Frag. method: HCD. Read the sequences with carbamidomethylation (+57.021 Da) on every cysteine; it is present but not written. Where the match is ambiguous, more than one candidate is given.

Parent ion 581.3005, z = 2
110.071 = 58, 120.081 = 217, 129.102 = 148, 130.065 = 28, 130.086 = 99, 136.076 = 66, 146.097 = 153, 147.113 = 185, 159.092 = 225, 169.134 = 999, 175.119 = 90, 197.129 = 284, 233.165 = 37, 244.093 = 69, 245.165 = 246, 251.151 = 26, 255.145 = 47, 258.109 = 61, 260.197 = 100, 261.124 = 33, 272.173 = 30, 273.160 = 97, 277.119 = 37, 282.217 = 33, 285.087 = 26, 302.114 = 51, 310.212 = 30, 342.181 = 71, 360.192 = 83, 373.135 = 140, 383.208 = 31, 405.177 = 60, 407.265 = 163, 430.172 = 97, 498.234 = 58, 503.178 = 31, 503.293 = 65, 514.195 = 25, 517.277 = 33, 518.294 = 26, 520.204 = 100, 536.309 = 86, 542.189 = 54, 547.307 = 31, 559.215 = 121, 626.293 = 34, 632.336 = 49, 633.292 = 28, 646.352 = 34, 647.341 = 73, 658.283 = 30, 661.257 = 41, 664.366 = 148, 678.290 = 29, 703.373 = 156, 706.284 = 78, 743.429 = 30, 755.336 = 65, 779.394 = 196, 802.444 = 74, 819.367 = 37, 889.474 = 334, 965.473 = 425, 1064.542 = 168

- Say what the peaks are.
  147.113,y1 +K
260.197,y2 +L
407.265,y3 +F
536.309,y4 +E
664.366,y5 +Q
779.394,y6 +D
965.473,y7 +W
1064.542,y8 +V
197.129,b2 +PV
383.208,b3 +W
498.234,b4 +D
626.293,b5 +Q
755.336,b6 +E
129.102,y1-H2O
130.086,y1-NH3
518.294,y4-H2O
646.352,y5-H2O
647.341,y5-NH3
169.134,a2
244.093,int DQ
258.109,int QE
277.119,int EF
302.114,int WD
373.135,int DQE
405.177,int QEF
430.172,int WDQ
520.204,int DQEF
559.215,int WDQE
120.081,immonium F
159.092,immonium W

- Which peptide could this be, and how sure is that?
  PVWDQEFLK
Conf.: very strong, 99%

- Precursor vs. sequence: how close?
  Theory gives m/z 581.3006; the error is then -0.1 ppm.

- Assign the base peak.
  What appears at m/z 169.134 is a2, namely the first 2 residues (PV), charge 1+, minus CO.

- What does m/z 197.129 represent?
  The ion b2 accounts for m/z 197.129: the first 2 residues (PV), charge 1+.